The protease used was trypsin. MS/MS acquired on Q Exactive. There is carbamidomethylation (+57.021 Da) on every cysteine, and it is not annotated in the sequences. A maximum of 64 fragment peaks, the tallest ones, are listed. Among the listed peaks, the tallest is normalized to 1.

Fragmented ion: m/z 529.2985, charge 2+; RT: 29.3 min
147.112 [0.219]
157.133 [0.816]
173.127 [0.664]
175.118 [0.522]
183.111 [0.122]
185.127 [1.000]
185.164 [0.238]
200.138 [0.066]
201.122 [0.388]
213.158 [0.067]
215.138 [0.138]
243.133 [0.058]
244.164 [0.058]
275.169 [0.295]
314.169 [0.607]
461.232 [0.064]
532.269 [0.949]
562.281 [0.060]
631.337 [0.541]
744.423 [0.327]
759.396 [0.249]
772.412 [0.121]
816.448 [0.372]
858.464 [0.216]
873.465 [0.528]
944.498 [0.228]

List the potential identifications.
LAELVAAN[Deamidated]GAK
Assignment confidence: 0.98
Next best: nothing close

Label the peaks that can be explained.
  185.127 b2
  532.269 y6
  157.133 a2
  314.169 b3
  631.337 y7
  873.465 y9
  201.122 y2-NH3
  744.423 y8
  275.169 y3
  185.164 int. LV-CO
  944.498 y10
  147.112 y1
  215.138 int. EL-CO
  213.158 int. LV
  200.138 y2-H2O
  461.232 y5
  243.133 int. EL

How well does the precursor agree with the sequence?
The theoretical m/z is 529.2980, which gives an error of +0.9 ppm.

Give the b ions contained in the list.
b2 and b3.

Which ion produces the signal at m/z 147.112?
m/z: 147.112 | Ion: y1 | Description: the last residue (K), charge 1+